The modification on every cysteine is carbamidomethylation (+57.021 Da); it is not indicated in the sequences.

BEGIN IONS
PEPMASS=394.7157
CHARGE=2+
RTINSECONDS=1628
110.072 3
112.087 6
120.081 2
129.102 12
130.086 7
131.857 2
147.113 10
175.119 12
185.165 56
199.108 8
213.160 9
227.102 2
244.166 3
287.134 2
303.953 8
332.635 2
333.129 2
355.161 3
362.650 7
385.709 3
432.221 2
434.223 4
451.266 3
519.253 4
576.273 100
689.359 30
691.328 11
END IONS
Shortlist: {"VLGSQER": "firm, 98%"}
Chemical formula: C32H57N11O12
Calculated mass: 787.4188 Da
Matched intensity: 72%
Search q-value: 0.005
From protein: 182 kDa tankyrase-1-binding protein (Tnks1bp1, P58871)
Residues: 962-968
Measured neutral mass: 787.417 Da
Order not fixed by the main ion series: Q5-E6
Assigned peaks: 175.119 -> y1; 432.221 -> y3; 519.253 -> y4; 576.273 -> y5; 689.359 -> y6; 213.160 -> b2; 287.134 -> y2-NH3; 185.165 -> a2; 385.709 -> p-H2O²⁺; 112.087 -> imm(R-NH3)

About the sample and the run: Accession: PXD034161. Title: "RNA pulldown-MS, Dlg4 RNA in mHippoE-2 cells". The specimen is from Mus musculus. Recorded for this sample: strain: mHippoE-2; material: hippocampal cell line lysate; extract: RNA pulldown, streptavidin-agarose, biotin elution. Enzyme used for proteolysis: trypsin. Instrument for these spectra: Q Exactive HF.